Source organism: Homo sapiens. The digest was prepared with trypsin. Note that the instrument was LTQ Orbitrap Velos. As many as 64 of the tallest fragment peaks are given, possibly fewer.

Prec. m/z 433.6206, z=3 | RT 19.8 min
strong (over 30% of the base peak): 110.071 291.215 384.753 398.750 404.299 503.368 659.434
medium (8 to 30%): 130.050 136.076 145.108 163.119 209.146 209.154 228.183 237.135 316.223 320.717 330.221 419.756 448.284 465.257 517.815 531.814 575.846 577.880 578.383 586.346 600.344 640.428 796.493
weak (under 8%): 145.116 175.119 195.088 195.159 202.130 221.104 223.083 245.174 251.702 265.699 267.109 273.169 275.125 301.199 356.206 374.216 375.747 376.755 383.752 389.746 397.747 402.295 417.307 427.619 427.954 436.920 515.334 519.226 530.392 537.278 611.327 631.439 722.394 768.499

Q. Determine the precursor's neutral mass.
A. 1297.840 Da, calculated as (m/z − 1.00728) × 3.

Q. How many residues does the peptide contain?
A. A total of 7 residues.

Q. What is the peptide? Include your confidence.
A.
#1 [iTRAQ4plex]-K[iTRAQ4plex]LEHVIK[iTRAQ4plex] | very high, 99%

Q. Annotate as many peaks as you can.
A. 291.215 is y1 +K[iTRAQ4plex]; 404.299 is y2 +I; 503.368 is y3 +V; 640.428 is y4 +H; 320.717 is y4++; 417.307 is b1 +[iTRAQ4plex]-K[iTRAQ4plex]; 209.154 is b1++; 530.392 is b2 +L; 265.699 is b2++; 659.434 is b3 +E; 330.221 is b3++; 796.493 is b4 +H; 398.750 is b4++; 448.284 is b5++ +V; 389.746 is b4-H2O++; 631.439 is a3; 768.499 is a4; 427.619 is prec-H2O+++; 237.135 is internal HV; 267.109 is internal EH; 110.071 is Imm-H; 145.108 is whole tag; 427.954 is prec-H2O+++ 13C

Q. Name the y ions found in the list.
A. y1, y2, y3 and y4.

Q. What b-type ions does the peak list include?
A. b1, b2, b3, b4 and b5.

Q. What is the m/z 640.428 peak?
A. Ion: y4. m/z: 640.428. Corresponds to the last 4 residues (HVIK), charge 1+.

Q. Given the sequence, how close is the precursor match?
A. The deviation from the calculated m/z of 433.6222 is -3.7 ppm.